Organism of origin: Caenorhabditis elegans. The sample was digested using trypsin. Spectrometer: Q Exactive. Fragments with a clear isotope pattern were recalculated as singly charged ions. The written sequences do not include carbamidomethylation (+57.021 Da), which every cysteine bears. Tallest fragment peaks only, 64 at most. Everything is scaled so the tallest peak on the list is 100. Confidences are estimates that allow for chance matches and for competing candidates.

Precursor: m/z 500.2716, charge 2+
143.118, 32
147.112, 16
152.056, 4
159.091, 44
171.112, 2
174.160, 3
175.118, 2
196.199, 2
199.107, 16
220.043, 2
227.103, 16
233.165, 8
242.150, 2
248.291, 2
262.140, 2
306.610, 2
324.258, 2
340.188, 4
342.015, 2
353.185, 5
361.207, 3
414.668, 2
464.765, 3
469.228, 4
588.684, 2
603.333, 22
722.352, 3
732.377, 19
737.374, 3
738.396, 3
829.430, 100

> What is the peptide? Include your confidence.
#1 GIPEIEVDK (prob. 99%)

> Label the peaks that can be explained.
- y1, 147.112
- y2, 262.140
- y3, 361.207
- y5, 603.333
- y6, 732.377
- y7, 829.430
- b2, 171.112
- b7, 738.396
- a2, 143.118
- int. PE-28, 199.107
- int. PE, 227.103
- int. IPE, 340.188
- int. PEIE, 469.228

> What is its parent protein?
Mediator of RNA polymerase II transcription subunit 13 (let-19, Q93442), residues 674 to 682.

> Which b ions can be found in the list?
b2 and b7.

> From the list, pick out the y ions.
y1, y2, y3, y5, y6 and y7.

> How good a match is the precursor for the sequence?
By calculation the m/z is 500.2715, which means an error of +0.2 ppm.